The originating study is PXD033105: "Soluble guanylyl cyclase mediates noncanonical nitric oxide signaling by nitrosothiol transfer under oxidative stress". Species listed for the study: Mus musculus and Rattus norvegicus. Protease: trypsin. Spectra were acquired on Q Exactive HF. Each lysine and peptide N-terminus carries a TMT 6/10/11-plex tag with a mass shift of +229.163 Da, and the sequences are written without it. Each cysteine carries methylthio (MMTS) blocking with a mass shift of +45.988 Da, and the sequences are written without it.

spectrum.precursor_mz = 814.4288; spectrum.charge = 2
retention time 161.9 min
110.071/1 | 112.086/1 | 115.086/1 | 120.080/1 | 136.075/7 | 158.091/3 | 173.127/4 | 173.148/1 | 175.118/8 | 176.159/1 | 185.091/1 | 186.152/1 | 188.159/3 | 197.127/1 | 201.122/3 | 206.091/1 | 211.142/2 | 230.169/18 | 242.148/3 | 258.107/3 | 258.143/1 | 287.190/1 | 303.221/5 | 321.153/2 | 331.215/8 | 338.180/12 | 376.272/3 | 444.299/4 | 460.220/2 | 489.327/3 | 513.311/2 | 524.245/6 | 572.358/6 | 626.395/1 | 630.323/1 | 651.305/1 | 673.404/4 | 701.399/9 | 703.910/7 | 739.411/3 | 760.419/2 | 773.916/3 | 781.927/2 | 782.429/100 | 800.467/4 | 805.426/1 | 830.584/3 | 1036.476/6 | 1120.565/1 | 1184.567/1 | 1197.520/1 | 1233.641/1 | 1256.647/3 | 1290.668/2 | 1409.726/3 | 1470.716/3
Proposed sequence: TLQEVLTM[Oxidation]EYR
Reliability: firm, 99%
Modifications: oxidation on M8
Monoisotopic mass: 1626.8490 Da
Intensity explained: 70%
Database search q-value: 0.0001
Observed mass: 1626.843 Da
Annotated peaks: precursor-CH4SO++ at 782.43, tag ion at 230.17, y2 at 338.18, b4 at 701.40, b1 at 331.22, y1 at 175.12, imm(Y) at 136.08, b3 at 572.36, a1 at 303.22, b5 at 800.47, b2 at 444.30, a4 at 673.40, y1-NH3 at 158.09, y2-NH3 at 321.15, b9 at 1290.67, precursor-H2O++ at 805.43, y10-CH4SO at 1233.64, imm(R-NH3) at 112.09, y9 at 1184.57, y5-CH4SO at 651.31